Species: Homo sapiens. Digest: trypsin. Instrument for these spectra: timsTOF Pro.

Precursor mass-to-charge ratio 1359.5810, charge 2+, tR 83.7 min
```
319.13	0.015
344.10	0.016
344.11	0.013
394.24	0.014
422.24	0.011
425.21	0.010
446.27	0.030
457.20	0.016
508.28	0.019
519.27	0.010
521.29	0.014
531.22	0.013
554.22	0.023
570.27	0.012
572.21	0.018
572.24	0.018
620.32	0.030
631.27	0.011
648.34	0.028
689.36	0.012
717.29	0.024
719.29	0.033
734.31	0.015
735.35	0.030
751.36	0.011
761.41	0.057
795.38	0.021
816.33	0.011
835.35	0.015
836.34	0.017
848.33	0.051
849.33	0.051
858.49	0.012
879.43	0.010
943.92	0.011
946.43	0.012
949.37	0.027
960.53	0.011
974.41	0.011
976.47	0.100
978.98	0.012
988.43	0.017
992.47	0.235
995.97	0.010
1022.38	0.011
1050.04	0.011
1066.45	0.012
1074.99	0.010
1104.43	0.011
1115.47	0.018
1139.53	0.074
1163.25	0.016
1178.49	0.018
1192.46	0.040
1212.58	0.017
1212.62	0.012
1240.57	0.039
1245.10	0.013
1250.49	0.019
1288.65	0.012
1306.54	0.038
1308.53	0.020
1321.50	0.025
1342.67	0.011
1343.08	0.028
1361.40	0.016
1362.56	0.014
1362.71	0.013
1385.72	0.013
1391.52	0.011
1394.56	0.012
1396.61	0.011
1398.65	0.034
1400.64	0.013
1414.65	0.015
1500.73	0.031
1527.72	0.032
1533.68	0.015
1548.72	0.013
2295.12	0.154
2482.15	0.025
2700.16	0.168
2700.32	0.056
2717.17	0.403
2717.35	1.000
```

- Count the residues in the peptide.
  25 residues.

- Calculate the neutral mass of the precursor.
  A neutral mass of 2717.147 Da follows from (m/z − 1.00728) × 2.

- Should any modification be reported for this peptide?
  Yep: acetylation on the N-terminus, oxidation on M19 and propionamide on C21.

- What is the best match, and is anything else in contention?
  [+42.0106]-ADDLDFETGDAGASATFPM[+15.9949]QC[+71.0371]SALR
P(correct): 99%

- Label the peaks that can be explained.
  344.11: b_3, 446.27: y_4, 457.20: b_4, 572.21: b_5, 620.32: y_5, 719.29: b_6, 735.35: y_13++, 848.33: b_7, 849.33: b_7 isotope, 949.37: b_8, 992.47: y_8, 1139.53: y_9, 1192.46: b_11, 1240.57: y_10, 1398.65: y_12

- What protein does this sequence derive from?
  Eukaryotic translation initiation factor 5A-1 (EIF5A, P63241), residues 2 to 26; it is shared, with other genes numbering 1.

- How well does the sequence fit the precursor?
  Taking 1359.5865 as the calculated m/z, the error equals -4.1 ppm.

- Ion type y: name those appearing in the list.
  y4, y5, y8, y9, y10, y12 and y13.

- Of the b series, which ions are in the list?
  b3, b4, b5, b6, b7, b8 and b11.